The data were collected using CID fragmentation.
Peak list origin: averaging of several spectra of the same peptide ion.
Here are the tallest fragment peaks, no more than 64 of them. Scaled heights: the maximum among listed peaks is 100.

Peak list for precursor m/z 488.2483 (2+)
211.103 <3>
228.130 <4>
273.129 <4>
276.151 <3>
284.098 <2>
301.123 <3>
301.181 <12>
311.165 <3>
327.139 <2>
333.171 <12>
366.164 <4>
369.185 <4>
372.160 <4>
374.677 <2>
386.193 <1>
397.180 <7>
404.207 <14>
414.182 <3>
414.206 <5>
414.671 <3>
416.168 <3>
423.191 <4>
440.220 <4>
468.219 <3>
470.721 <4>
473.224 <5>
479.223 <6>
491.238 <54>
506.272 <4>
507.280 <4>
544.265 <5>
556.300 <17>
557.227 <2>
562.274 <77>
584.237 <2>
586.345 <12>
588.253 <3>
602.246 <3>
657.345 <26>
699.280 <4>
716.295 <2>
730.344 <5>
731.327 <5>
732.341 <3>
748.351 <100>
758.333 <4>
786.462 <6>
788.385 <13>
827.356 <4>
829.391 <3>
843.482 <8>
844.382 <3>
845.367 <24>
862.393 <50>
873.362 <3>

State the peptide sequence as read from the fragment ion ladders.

Since the precursor at m/z 488.2483 has charge 2+, its neutral mass is 974.482 Da.

Stepping through the y ions from the C-terminus, beginning from water plus a proton (19.018):
y2 276.151: +257.133 = perhaps A + W, or E + K, or R + T (order unknown)
y3 333.171: +57.020 = G
y4 404.207: +71.036 = A
y5 491.238: +87.031 = S
y6 562.274: +71.036 = A
y7 748.351: +186.077 = W
y8 862.393: +114.042 = N
Last y ion to MH+: 113.10 = L/I

The b ions, taken from the N-terminus, build up from a proton (1.007):
b2 228.130: +227.123 = perhaps A + R, or L/I + N, or Q + V (order unknown)
b3 414.206: +186.076 = W

Combined: LNWASAG<gap 257.133>. These steps give only the mass of each gap. L = Leu or Ile.

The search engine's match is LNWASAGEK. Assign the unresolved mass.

- EK: calculated 257.138, observed 257.133
The peptide's calculated mass is 974.482 Da.

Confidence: almost certain, 99%
Fragment ions:
  211.103 b2-NH3
  228.130 b2
  273.129 y6-NH3 2+
  276.151 y2
  301.123 internal-NW
  333.171 y3
  366.164 y7-NH3 2+
  372.160 internal-NWA
  374.677 y7 2+
  386.193 y4-H2O
  397.180 b3-NH3
  404.207 y4
  414.206 b3
  423.191 y8-NH3 2+
  468.219 b4-NH3
  473.224 y5-H2O
  491.238 y5
  544.265 y6-H2O
  562.274 y6
  730.344 y7-H2O
  731.327 y7-NH3
  732.341 y7-NH3 isotope
  748.351 y7
  844.382 y8-H2O
  845.367 y8-NH3
  862.393 y8